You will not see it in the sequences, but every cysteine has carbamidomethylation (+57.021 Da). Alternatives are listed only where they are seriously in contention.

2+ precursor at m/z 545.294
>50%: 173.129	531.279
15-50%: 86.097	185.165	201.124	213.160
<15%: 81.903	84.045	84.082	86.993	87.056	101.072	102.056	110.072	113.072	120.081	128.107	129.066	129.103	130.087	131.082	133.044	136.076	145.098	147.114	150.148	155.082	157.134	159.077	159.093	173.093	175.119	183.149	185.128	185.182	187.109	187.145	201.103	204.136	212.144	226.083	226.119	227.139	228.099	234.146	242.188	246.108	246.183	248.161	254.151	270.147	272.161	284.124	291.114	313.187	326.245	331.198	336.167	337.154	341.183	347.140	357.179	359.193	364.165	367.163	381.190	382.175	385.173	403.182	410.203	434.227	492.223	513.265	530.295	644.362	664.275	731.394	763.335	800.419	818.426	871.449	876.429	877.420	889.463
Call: SLASSLPGQ[Deamidated]TK 0.99
Modified residues: deamidation on Q9
Molecular formula: C46H80N12O18
Bond coverage: 8 of 10
Neutral mass: 1088.573 Da
What each peak is:
- a2, 173.129
- y5, 531.279
- Imm-L/I, 86.097
- b2, 201.124
- y9, 889.463
- y1-H2O, 129.103
- y8, 818.426
- Imm-K-NH3, 84.082
- y1, 147.114
- internal PGQ[Deamidated], 284.124
- y2, 248.161
- b3, 272.161
- y7, 731.394
- internal PGQ[Deamidated]T, 385.173
- y5-H2O, 513.265
- y1-NH3, 130.087
- internal ASS-H2O, 228.099
- b4, 359.193
- internal AS, 159.077
- y6, 644.362
- y9-H2O, 871.449
- y4, 434.227
- internal PG, 155.082
- b4-H2O, 341.183
- internal AS-CO, 131.082
- y8-H2O, 800.419
- b3-H2O, 254.151
- a4, 331.198
- internal LA-CO, 157.134
- internal LA, 185.128
- internal ASS, 246.108

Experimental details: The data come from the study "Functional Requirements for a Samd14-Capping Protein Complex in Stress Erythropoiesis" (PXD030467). The sample: organism: Mus musculus; material: G1E-ΔEnh cells, anti-HA pulldown. Tandem mass spectra were obtained on Q Exactive.